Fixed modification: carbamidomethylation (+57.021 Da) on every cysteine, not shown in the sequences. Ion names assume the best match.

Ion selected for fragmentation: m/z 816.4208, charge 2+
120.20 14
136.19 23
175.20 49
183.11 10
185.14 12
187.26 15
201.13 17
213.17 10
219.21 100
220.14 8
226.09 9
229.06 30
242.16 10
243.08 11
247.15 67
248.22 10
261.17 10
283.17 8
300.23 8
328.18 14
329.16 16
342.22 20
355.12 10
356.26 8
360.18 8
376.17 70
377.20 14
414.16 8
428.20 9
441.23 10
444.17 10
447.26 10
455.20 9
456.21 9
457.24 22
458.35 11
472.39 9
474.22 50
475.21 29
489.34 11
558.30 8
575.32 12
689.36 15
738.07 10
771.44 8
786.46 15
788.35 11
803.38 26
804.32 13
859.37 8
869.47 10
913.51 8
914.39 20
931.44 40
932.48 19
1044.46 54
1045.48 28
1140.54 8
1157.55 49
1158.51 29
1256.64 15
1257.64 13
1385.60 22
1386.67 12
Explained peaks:
175.20 → y1+ +R
377.20 → y3+ +SD
474.22 → y4+ +P
575.32 → y5+ +T
689.36 → y6+ +N
803.38 → y7+ +N
931.44 → y8+ +Q
1044.46 → y9+ +L
1157.55 → y10+ +L
1256.64 → y11+ +V
1385.60 → y12+ +E
247.15 → b2+ +FV
376.17 → b3+ +E
475.21 → b4+ +V
360.18 → y3-NH3+
456.21 → y4-H2O+
558.30 → y5-NH3+
914.39 → y8-NH3+
229.06 → b2-H2O+
457.24 → b4-H2O+
219.21 → a2+
447.26 → a4+
1140.54 → y10-NH3+ or b10-H2O+
804.32 → y7+ isotope
932.48 → y8+ isotope
1045.48 → y9+ isotope
1257.64 → y11+ isotope
1386.67 → y12+ isotope
Ranking: {"FVEVLLQNNTPSDR": "99%"}
Monoisotopic mass: 1630.8315 Da
Share of listed intensity explained: 66%
Bonds covered: 11 of 13
Measured neutral mass: 1630.827 Da
Order not shown by the fragments: F1-V2, S12-D13

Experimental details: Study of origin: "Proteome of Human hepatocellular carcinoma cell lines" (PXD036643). The sample material stems from Homo sapiens. Sample details: run type: fraction series; strain: HCCLM3; material: cultured cells; health: hepatocellular carcinoma; medium: DMEM with 10% fetal bovine serum; extract: whole-cell lysate tryptic peptides, high-pH reversed-phase fractionated; fraction: 6. Digestion was done with trypsin. The fragmentation method was HCD, and the measurements were made on Q Exactive HF. MS2 resolution: low (0.5 m/z tolerance).